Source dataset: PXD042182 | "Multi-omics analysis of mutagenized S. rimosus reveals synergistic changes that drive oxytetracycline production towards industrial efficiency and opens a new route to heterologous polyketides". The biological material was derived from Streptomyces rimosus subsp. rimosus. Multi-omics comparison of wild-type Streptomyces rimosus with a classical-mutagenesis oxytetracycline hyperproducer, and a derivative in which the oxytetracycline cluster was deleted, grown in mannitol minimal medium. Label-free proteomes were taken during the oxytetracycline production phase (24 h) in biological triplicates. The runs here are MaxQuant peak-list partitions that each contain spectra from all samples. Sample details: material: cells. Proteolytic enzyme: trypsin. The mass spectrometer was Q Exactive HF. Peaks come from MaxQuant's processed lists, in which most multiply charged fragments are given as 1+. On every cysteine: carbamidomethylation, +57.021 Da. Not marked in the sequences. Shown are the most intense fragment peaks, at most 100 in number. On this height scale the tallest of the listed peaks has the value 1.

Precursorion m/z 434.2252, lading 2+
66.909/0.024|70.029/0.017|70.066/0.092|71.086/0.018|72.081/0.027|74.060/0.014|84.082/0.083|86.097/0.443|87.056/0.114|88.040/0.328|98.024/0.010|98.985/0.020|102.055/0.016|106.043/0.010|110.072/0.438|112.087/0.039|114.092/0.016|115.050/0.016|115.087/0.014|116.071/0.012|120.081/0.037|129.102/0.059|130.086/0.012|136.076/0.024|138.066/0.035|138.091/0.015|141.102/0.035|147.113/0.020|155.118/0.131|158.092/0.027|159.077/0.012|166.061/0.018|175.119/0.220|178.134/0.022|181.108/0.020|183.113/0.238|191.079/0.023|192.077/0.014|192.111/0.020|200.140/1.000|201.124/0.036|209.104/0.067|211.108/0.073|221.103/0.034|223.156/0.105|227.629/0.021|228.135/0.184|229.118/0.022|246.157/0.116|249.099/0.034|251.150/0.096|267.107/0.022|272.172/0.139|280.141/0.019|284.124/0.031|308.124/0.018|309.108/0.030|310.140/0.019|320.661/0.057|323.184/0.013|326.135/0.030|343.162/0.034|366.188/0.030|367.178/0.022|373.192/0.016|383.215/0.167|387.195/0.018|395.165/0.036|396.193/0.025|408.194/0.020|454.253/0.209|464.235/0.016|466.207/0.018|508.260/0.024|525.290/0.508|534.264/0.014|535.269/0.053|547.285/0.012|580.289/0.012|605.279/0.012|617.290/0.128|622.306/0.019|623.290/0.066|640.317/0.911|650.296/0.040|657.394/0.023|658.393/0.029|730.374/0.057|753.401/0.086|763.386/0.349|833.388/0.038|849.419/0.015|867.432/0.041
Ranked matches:
1. NLDAAHAR: 99%
Modified residues: none | Molecular formula: C35H58N14O12 | Precursor mass error: -0.0 ppm | Bonds covered: 7 of 7 | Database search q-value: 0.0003 | From protein: DNRLRE domain-containing protein (SRIMR7_09420, A0ABY3YWF2) | Organism: Streptomyces rimosus
Fragment annotation:
86.097,imm(L/I)
87.056,a1
88.040,imm(D)
110.072,imm(H)
112.087,imm(R-NH3)
158.092,y1-NH3
175.119,y1
181.108,internal AH-CO
200.140,a2
201.124,internal LD-CO
209.104,internal AH
211.108,b2-NH3
227.629,y4++
228.135,b2
229.118,internal LD
246.157,y2
280.141,internal AAH
320.661,y6++
326.135,b3-NH3
343.162,b3
366.188,y3-NH3
383.215,y3
395.165,internal DAAH
454.253,y4
508.260,y5-NH3
525.290,y5
623.290,y6-NH3
640.317,y6
753.401,y7